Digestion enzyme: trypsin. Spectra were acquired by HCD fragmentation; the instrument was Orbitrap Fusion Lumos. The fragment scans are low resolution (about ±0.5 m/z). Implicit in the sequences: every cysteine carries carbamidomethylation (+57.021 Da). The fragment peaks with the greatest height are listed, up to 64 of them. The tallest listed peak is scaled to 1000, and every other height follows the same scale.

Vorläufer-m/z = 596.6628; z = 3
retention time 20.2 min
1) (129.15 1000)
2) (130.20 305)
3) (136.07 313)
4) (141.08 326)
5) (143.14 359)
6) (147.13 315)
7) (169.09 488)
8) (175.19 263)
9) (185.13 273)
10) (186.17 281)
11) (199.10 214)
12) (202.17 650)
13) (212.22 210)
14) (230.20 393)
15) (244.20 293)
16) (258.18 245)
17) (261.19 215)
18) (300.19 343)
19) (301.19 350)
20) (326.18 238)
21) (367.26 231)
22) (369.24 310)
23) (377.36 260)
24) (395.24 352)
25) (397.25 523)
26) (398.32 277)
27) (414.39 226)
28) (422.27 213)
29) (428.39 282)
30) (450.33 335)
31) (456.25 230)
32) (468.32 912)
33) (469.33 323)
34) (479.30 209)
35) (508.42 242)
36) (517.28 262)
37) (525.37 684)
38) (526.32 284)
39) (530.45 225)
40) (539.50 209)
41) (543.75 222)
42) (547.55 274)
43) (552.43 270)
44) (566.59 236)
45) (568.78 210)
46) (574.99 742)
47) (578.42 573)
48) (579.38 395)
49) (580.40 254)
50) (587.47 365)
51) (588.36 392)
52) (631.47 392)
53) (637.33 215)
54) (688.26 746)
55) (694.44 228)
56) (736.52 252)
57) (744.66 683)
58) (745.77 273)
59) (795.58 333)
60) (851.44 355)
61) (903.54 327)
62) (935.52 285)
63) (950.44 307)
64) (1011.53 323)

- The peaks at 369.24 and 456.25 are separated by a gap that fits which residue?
  With a residue mass of 87.03, serine (S) matches the gap of 87.01.

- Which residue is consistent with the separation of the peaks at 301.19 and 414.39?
  They sit 113.20 apart, and that matches leucine or isoleucine (L/I) (residue mass 113.08).

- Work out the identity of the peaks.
  - 175.19: y1+
- 185.13: b2-NH3+ or y3++
- 202.17: b2+
- 301.19: b3+
- 369.24: y3+
- 414.39: b4+
- 456.25: y4+
- 574.99: y10++
- 631.47: y11++
- 688.26: y12++
- 744.66: y13++
- 795.58: y7+
- 851.44: y15++
- 1011.53: y9+

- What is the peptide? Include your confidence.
    SNVILIHSEPNKSPPR (secure, 99%)

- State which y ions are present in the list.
  y1, y3, y4, y7, y9, y10, y11, y12, y13 and y15.

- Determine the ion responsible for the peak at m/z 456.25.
  m/z 456.25: y4+, the last 4 residues (SPPR), charge 1+.